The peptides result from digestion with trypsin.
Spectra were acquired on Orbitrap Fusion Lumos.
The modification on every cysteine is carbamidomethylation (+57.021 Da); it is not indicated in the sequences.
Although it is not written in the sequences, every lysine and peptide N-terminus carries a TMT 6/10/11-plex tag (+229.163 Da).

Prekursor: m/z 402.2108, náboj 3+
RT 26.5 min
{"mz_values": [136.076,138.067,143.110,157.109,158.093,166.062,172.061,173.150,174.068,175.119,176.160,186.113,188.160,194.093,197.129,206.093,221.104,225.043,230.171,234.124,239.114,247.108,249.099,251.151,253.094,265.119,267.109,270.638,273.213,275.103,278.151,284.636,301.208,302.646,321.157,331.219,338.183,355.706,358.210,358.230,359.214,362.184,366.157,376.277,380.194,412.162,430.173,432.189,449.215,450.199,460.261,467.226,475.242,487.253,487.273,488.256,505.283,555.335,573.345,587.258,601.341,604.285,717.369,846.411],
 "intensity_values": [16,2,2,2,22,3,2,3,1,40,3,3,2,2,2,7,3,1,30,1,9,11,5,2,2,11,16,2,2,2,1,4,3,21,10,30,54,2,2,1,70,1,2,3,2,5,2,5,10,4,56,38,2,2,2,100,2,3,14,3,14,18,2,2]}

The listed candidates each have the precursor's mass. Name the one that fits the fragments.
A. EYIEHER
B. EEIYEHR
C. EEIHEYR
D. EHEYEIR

EEIHEYR, candidate C.

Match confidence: 0.99
Assignments: 136.076 is imm. Y | 157.109 is y1-18 | 158.093 is y1-17 | 175.119 is y1 | 230.171 is tag ion | 239.114 is int HE-28 | 249.099 is int HE-18 | 251.151 is int IH | 267.109 is int HE | 302.646 is y4^2 | 321.157 is y2-17 | 331.219 is a1 | 338.183 is y2 | 359.214 is b1 | 362.184 is int EIH-18 | 380.194 is int EIH | 412.162 is int HEY-18 | 430.173 is int HEY | 449.215 is y3-18 | 450.199 is y3-17 | 460.261 is a2 | 467.226 is y3 | 488.256 is b2 | 573.345 is a3 | 587.258 is y4-17 | 601.341 is b3 | 604.285 is y4 | 717.369 is y5 | 846.411 is y6